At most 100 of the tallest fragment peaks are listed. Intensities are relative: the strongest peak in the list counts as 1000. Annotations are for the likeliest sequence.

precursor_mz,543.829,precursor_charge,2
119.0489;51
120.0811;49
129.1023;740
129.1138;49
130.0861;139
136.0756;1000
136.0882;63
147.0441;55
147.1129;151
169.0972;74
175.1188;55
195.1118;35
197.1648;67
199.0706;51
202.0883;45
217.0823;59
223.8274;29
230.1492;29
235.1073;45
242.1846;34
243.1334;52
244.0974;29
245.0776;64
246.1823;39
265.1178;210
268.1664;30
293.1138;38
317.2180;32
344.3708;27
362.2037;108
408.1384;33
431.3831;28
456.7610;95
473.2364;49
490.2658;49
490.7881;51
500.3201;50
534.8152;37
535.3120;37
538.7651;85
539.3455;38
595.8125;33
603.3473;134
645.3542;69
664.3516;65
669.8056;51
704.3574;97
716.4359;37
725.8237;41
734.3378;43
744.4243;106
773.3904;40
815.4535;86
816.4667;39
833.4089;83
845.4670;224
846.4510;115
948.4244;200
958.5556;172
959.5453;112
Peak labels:
147.1129	y1 +K
362.2037	y3 +SQ
490.2658	y4 +Q
603.3473	y5 +I
716.4359	y6 +I
845.4670	y7 +E
958.5556	y8 +L
242.1846	b2 +KL
129.1023	y1-H2O
130.0861	y1-NH3
473.2364	y4-NH3
534.8152	precursor-H2O^2+
535.3120	precursor-NH3^2+
Candidate: KLEIIQSQK 0.99
Mods: none; Formula: C48H87N13O15; Theoretical neutral mass: 1085.6445 Da; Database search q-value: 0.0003; From protein: Tyrosine-protein phosphatase non-receptor type 6 (Ptpn6, P29351); Location: 522-530; Protein's organism: Mus musculus; Measured neutral mass: 1085.643 Da; Order not fixed by the main ion series: S7-Q8

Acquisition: Species of origin: Mus musculus. The enzyme used for digestion was trypsin. Which instrument and fragmentation? Orbitrap Exploris 480 and HCD.